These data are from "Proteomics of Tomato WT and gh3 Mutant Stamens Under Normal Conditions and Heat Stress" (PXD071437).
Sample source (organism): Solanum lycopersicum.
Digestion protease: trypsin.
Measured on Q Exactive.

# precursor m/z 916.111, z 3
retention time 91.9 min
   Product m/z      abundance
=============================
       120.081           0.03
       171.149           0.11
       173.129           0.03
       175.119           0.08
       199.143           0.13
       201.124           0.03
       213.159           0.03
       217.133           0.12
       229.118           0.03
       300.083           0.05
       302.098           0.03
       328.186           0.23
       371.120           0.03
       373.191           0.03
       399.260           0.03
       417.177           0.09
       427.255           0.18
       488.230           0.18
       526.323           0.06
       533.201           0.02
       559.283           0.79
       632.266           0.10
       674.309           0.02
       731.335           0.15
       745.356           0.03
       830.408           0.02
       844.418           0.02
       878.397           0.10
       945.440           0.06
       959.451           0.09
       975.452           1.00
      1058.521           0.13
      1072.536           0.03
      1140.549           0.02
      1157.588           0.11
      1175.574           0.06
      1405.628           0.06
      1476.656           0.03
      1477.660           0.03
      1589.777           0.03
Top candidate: VVEVVSGDC(cam)LVIADDSLPFGDPSAER
Match probability: 0.98
PTMs: carbamidomethylation on C9; Cleavages seen: 16 of 25; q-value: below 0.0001; Precursor neutral mass: 2745.311 Da
Marked peaks:
175.119: y1
559.283: y5
674.309: y6
731.335: y7
878.397: y8
975.452: y9
488.230: y9 2+
1175.574: y11
1405.628: y13
1476.656: y14
199.143: b2
328.186: b3
427.255: b4
526.323: b5
945.440: b9
1058.521: b10
1157.588: b11
171.149: a2
399.260: a4
173.129: internal SL-CO
201.124: internal SL
213.159: internal LV
229.118: internal VE
302.098: internal ADD
373.191: internal C(cam)LV
417.177: internal PFGD
120.081: immonium F
1477.660: y14 M+1